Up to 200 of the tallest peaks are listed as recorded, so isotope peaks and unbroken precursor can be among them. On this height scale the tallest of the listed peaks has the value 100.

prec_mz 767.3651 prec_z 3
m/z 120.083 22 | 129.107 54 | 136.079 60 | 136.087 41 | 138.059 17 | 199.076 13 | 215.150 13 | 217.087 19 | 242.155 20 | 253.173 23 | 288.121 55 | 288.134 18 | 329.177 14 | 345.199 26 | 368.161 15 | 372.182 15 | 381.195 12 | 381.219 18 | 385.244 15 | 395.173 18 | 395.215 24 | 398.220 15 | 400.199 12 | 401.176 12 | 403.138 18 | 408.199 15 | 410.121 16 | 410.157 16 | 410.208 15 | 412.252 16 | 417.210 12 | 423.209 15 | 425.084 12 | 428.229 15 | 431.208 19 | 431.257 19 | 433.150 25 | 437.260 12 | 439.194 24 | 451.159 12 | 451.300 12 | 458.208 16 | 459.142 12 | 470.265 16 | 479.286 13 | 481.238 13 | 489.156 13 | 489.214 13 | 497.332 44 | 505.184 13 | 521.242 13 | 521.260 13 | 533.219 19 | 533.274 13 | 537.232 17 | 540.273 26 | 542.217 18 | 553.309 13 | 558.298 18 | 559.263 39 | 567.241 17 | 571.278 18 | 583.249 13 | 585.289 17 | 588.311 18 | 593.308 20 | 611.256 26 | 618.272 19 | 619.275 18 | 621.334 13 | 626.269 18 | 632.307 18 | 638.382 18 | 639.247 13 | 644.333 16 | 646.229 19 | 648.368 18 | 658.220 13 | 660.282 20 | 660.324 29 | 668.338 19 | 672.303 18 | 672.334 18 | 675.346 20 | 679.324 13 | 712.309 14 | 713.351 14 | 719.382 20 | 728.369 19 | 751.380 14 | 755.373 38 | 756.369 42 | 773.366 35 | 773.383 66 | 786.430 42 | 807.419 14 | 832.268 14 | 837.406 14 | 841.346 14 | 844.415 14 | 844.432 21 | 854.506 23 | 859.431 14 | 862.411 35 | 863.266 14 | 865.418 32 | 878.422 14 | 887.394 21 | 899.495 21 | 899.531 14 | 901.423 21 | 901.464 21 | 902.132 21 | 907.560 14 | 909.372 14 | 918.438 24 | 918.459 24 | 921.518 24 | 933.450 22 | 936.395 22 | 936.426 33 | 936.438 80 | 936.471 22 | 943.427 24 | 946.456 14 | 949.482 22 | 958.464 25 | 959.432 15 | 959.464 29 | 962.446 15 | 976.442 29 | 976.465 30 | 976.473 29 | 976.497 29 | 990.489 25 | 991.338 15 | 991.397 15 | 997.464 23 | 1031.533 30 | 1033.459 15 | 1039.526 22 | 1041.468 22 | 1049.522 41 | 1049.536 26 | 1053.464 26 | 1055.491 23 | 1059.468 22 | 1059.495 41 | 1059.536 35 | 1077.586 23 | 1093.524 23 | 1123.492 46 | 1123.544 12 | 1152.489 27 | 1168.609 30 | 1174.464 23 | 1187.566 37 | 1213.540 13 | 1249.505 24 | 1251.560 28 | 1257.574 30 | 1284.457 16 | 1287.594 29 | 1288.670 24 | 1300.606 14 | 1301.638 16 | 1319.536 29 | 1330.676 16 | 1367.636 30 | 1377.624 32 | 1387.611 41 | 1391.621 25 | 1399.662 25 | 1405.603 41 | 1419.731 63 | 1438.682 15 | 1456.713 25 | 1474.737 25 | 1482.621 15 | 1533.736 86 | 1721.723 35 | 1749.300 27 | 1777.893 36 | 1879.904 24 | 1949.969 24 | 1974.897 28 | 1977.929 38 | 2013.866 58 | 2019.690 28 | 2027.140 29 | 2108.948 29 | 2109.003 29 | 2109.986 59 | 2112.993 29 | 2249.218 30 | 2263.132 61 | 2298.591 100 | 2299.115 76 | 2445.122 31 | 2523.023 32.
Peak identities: 862.41 y8 | 976.47 y9 | 1123.49 y10 | 1251.56 y11 | 660.28 b6 | 773.38 b7 | 936.44 b8 | 1049.52 b9 | 1438.68 b12 | 933.45 b16++ | 2109.99 b18 | 1055.49 b18++ | 288.12 y3-H2O | 844.43 y8-H2O | 423.21 y8-NH3++ | 958.46 y9-H2O | 959.43 y9-NH3 | 1059.50 y10-CH4SO | 1187.57 y11-CH4SO | 542.22 b5-NH3 | 755.37 b7-H2O | 918.44 b8-H2O | 1031.53 b9-H2O | 1977.93 b17-NH3 | 959.46 y9-H2O M+1
Best match: DNSKNTLYLQM(ox)NSLRAEDTA, 90%
Cleavages seen: 9 of 19
Measured neutral mass: 2299.073 Da
Order not fixed by the main ion series: D1-T6, S13-A16, E17-D18, T19-A20

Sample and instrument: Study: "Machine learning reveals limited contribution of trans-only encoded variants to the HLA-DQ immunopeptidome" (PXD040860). The sample was obtained from Homo sapiens. Recorded for this sample: run type: fraction series; strain: IHW09084; material: HLA-homozygous B lymphoblastoid cells; medium: RPMI with 15% fetal bovine serum and sodium pyruvate; extract: HLA-DQ-bound peptides (SPVL3 antibody affinity eluate); fraction: RP-HPLC fraction 21. Peptides analyzed as is, no protease digest. The peptides were measured on TripleTOF 5600.